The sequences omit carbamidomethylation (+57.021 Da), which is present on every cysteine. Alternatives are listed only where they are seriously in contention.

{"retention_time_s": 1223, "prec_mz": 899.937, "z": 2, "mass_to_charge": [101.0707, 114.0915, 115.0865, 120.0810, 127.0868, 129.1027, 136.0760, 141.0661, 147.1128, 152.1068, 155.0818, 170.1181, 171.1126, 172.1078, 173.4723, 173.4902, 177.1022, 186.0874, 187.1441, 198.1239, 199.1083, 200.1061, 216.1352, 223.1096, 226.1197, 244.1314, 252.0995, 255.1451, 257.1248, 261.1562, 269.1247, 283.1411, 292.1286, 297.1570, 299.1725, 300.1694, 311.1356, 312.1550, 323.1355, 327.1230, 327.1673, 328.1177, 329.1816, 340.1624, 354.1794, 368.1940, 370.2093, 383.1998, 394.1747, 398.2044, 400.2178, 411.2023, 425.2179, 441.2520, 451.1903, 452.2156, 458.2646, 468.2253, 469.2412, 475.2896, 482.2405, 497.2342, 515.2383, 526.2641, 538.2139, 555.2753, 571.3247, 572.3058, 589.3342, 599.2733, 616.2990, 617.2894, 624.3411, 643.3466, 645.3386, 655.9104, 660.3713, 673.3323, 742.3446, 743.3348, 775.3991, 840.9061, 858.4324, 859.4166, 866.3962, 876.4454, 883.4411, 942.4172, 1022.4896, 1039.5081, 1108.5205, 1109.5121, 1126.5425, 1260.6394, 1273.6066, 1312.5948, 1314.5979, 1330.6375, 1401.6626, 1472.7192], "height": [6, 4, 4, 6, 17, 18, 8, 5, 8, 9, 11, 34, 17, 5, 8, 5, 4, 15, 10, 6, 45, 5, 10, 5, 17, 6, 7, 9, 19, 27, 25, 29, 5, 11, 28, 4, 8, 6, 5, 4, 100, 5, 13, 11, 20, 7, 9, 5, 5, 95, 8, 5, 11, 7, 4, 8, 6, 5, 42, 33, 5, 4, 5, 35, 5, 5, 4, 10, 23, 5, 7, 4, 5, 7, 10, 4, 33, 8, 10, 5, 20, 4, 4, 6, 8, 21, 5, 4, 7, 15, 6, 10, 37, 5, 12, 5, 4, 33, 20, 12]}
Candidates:
1. TGQAPGFTYTDANK[hydroxyisobutyryl]NK, probability 90%
PTMs: hydroxyisobutyrylation on K14
Molecular formula: C78H119N21O28
Calculated monoisotopic mass: 1797.8533 Da
Matched intensity: 30%
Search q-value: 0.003
From protein: Cytochrome c (CYCS, P00004)
Location: 41-56
Taxon: Equus caballus
Measured neutral mass: 1797.859 Da
Stretches of unproven order: T1-T8
Peaks accounted for: y1 +K at 147.1128, y2 +N at 261.1562, y3 +K[hydroxyisobutyryl] at 475.2896, y4 +N at 589.3342, y5 +A at 660.3713, y6 +D at 775.3991, y7 +T at 876.4454, y8 +Y at 1039.5081, y1-H2O at 129.1027, y2-NH3 at 244.1314, y3-NH3 at 458.2646, y4-H2O at 571.3247, y4-NH3 at 572.3058, y5-NH3 at 643.3466, y7-H2O at 858.4324, y7-NH3 at 859.4166, y8-NH3 at 1022.4896, y15-NH3(2+) at 840.9061, b2-H2O at 141.0661, b3-H2O at 269.1247, b4-H2O at 340.1624, b8-NH3 at 743.3348, int. APG at 226.1197, int. GQA at 257.1248, int. QAP at 297.1570, int. GQAP at 354.1794, int. ANK[hydroxyisobutyryl] at 400.2178, imm. Q at 101.0707, imm. F at 120.0810, imm. Y at 136.0760

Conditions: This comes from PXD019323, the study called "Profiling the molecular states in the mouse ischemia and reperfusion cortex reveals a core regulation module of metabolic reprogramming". The biological source of the sample is Mus musculus. Digestion enzyme: trypsin. Which instrument and fragmentation? Q Exactive Plus and HCD.